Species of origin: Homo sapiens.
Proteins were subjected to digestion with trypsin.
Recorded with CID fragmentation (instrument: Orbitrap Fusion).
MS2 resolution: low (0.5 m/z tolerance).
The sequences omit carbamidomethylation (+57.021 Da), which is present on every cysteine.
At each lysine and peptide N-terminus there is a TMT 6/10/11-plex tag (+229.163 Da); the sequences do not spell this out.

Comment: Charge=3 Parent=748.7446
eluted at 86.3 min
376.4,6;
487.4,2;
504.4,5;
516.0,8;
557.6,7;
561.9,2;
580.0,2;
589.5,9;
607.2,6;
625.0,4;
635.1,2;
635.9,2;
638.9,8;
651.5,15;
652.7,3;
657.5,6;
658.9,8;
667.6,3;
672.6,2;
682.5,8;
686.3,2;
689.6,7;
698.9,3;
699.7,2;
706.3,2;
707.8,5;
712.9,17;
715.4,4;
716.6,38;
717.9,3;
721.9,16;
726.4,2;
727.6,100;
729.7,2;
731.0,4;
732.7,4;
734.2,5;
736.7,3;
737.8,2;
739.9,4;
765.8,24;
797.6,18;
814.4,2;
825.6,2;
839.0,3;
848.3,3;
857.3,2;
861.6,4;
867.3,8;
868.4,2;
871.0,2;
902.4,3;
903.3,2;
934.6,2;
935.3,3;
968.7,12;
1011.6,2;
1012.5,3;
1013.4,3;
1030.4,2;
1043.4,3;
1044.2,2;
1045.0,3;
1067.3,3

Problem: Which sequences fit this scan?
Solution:
* RFGIQAQM[Oxidation]VTTDFQK [0.99]

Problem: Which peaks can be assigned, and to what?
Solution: 376.4 -> y1, 504.4 -> y2, 651.5 -> y3, 968.7 -> y6, 516.0 -> b7++, 589.5 -> b8++, 638.9 -> b9++, 797.6 -> b12++, 871.0 -> b13++